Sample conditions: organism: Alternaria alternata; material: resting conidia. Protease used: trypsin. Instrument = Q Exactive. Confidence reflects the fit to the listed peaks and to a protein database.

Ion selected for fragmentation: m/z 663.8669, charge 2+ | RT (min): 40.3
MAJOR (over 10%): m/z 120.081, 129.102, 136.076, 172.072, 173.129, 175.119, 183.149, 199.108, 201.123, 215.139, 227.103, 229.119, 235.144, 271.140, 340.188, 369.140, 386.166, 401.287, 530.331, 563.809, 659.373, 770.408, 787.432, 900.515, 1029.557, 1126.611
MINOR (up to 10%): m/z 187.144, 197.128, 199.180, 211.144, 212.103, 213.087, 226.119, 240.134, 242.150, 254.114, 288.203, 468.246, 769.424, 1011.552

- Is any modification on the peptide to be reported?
  No.

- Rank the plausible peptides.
  1. SIPELQEELLR (0.99)

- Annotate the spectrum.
  173.13 a2 | 175.12 y1 | 183.15 int IP-28 | 199.11 int PE-28 | 201.12 b2 | 211.14 int IP | 227.10 int PE | 242.15 int LQ | 288.20 y2 | 340.19 int IPE | 401.29 y3 | 468.25 int PELQ | 530.33 y4 | 563.81 y9^2 | 659.37 y5 | 769.42 y6-18 | 770.41 y6-17 | 787.43 y6 | 900.52 y7 | 1011.55 y8-18 | 1029.56 y8 | 1126.61 y9

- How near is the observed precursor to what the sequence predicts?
  The m/z calculates to 663.8668, so the error is +0.1 ppm.

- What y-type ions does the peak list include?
  y1, y2, y3, y4, y5, y6, y7, y8 and y9.

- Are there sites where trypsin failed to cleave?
  None.